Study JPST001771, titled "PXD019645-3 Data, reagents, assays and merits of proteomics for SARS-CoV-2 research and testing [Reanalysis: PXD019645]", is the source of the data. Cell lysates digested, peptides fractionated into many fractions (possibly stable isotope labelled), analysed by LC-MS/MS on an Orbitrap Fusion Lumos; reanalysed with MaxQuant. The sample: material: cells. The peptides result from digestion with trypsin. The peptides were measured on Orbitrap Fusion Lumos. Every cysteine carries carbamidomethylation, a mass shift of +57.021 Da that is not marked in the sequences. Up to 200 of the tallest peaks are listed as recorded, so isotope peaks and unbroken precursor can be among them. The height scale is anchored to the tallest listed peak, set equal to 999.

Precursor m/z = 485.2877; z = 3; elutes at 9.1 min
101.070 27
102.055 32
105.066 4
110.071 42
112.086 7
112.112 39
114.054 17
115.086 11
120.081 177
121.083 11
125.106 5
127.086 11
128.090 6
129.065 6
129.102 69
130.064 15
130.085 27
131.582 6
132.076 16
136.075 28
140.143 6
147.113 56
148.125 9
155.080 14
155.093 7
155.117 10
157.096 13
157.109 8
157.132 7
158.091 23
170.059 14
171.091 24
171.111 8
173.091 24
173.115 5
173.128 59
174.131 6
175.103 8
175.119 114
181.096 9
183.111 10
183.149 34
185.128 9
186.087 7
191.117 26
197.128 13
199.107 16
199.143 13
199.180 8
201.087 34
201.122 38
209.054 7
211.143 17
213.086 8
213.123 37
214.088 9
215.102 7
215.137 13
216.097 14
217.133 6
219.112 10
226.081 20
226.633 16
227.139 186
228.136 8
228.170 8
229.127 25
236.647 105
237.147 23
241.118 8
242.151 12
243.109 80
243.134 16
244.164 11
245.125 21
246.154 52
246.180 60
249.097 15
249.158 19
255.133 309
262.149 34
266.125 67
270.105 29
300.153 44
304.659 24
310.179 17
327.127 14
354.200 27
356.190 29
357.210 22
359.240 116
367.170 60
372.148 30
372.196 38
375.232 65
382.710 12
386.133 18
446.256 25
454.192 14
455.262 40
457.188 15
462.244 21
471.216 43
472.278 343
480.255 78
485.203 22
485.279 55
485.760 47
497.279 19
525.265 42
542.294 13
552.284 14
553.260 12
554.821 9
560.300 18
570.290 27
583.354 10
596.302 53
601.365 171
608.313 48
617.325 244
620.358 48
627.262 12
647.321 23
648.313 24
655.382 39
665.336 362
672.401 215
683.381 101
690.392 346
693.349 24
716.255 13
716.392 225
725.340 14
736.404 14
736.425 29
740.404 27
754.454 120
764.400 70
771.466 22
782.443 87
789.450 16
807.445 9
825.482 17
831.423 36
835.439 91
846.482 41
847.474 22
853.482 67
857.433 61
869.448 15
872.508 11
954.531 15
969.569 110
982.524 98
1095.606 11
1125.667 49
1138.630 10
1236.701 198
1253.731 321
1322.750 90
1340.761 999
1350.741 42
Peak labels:
175.12 → y_1
246.15 → y_2
359.24 → y_3
601.37 → y_5
672.40 → y_6
771.47 → y_7
872.51 → y_8
969.57 → y_9
1125.67 → y_10
1253.73 → y_11
1340.76 → y_12
201.12 → b_2
683.38 → b_6
782.44 → b_7
853.48 → b_8
982.52 → b_9
1095.61 → b_10
157.11 → y_1-H2O
158.09 → y_1-NH3
229.13 → y_2-NH3
583.35 → y_5-H2O
655.38 → y_6-NH3
754.45 → y_7-NH3
554.82 → y_10-NH3 2+
1236.70 → y_11-NH3
1322.75 → y_12-H2O
183.11 → b_2-H2O
173.13 → a_2
954.53 → a_9
157.13 → internal LA-CO
171.11 → internal VA
173.09 → internal AE-CO
181.10 → internal PT-H2O
185.13 → internal LA
199.11 → internal PT
201.09 → internal AE
215.14 → internal EL-CO
216.10 → internal SQ
243.13 → internal EL
300.15 → internal VAE
372.20 → internal SQR
101.07 → Imm-Q
102.06 → Imm-E
112.09 → Imm-R-NH3
174.13 → a_2 iso1
Best hit: LSQRPTVAELLAR - high, 99%
Modified residues: none
Elemental formula: C63H112N20O19
Precursor error: +0.0 ppm
Cleavages seen: 12 of 12
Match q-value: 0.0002
Measured neutral mass: 1452.841 Da